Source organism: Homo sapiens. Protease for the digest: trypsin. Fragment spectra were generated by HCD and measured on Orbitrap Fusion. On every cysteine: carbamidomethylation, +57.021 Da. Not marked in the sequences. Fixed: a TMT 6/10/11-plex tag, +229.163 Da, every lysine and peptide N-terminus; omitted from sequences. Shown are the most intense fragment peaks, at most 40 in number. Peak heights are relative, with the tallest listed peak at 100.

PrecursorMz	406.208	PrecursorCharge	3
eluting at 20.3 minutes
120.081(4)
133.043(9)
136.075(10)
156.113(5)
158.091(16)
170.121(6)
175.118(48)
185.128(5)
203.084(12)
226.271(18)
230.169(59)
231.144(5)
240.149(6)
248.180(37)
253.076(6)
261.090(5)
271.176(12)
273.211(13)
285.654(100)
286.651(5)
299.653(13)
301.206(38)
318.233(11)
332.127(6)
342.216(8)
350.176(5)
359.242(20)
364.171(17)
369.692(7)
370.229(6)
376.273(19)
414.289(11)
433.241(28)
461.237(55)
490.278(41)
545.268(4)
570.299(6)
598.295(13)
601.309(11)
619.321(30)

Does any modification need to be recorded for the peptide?
The answer is no.

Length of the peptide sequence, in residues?
8 residues in total.

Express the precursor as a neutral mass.
1215.602 Da [(m/z − 1.00728) × 3].

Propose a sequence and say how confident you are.
ACHEMALR
Confidence: secure, 99%
Other candidates: none found

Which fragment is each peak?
[(230.169, "whole tag"), (461.237, "b2"), (175.118, "y1"), (490.278, "y4"), (301.206, "b1"), (619.321, "y5"), (433.241, "a2"), (359.242, "y3"), (364.171, "b4²⁺"), (158.091, "y1-NH3"), (273.211, "a1"), (598.295, "b3"), (299.653, "b3²⁺"), (271.176, "y2-NH3"), (203.084, "internal MA"), (601.309, "y5-H2O"), (133.043, "imm. C(cam)"), (342.216, "y3-NH3"), (369.692, "y6-H2O²⁺"), (332.127, "internal EMA"), (570.299, "a3"), (185.128, "internal AL"), (261.090, "internal EM")]

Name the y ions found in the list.
y1, y3, y4 and y5.

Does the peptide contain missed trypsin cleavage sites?
No missed sites.